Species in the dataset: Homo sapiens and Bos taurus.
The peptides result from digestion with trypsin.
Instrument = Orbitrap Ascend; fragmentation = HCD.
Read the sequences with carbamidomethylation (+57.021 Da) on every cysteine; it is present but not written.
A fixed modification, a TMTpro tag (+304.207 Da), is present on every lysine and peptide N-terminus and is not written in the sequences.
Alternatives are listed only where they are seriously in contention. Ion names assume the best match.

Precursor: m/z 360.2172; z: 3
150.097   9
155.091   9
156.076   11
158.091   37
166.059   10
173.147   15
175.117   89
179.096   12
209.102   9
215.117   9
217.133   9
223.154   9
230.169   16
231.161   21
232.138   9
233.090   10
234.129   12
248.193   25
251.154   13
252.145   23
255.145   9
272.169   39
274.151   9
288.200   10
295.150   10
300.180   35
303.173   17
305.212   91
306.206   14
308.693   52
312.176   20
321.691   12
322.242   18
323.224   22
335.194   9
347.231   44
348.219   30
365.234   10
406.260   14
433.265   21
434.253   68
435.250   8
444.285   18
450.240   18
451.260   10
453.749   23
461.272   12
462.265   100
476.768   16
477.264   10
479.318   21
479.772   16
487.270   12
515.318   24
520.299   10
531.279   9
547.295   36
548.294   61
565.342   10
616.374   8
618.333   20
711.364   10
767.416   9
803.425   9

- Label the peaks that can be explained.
  y1-NH3 at 158.091, y1 at 175.117, y2-NH3 at 215.117, b1^2+ at 231.161, y2 at 232.138, y5^2+ at 274.151, y3 at 303.173, whole tag at 305.212, y4 at 450.240, b2-NH3 at 515.318, y5 at 547.295, y6 at 618.333

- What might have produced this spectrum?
  RAPFAGR, probability 0.99

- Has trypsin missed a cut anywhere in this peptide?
  1: after R1.

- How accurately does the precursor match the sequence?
  m/z calculated: 360.2195. Resulting error: -6.5 ppm.